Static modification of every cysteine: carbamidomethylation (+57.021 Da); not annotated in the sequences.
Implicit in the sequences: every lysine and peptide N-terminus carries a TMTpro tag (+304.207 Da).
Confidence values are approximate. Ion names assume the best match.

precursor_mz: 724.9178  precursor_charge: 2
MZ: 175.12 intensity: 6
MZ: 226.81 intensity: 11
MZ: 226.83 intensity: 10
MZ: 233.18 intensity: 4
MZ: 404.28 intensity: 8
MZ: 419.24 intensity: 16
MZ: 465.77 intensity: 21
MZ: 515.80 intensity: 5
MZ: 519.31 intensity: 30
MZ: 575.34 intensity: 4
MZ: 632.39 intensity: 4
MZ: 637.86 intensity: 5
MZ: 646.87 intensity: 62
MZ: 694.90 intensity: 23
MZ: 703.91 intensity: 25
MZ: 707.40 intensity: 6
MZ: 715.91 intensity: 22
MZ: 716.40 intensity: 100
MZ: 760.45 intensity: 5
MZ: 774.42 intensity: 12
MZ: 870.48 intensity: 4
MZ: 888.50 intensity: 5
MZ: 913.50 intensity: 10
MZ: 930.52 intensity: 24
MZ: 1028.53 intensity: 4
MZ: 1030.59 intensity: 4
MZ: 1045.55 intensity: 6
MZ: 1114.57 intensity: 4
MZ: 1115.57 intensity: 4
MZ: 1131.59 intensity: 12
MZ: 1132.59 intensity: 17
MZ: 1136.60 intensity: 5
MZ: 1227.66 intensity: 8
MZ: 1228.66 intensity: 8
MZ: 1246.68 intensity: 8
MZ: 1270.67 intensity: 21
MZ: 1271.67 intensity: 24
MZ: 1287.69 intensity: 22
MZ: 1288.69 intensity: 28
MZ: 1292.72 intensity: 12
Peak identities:
175.12  y1
404.28  b1
419.24  y3
465.77  y7^2
515.80  b6^2
519.31  b2
575.34  y4
632.39  b3
637.86  b8^2
715.91  precursor-H2O^2
716.40  precursor-NH3^2
760.45  b4
913.50  y7-NH3
930.52  y7
1028.53  y8-NH3
1030.59  b6
1045.55  y8
Proposed peptides:
* VDLQNRPFR (near certain, 99%)
Elemental formula: C58[13C]7H106N18[15N]2O17
Calculated mass: 1447.8220 Da
Error: -0.7 ppm
Neutral mass: 1447.821 Da

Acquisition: Peptides were generated by digestion with trypsin. Mass spectrometer used: Orbitrap Fusion Lumos.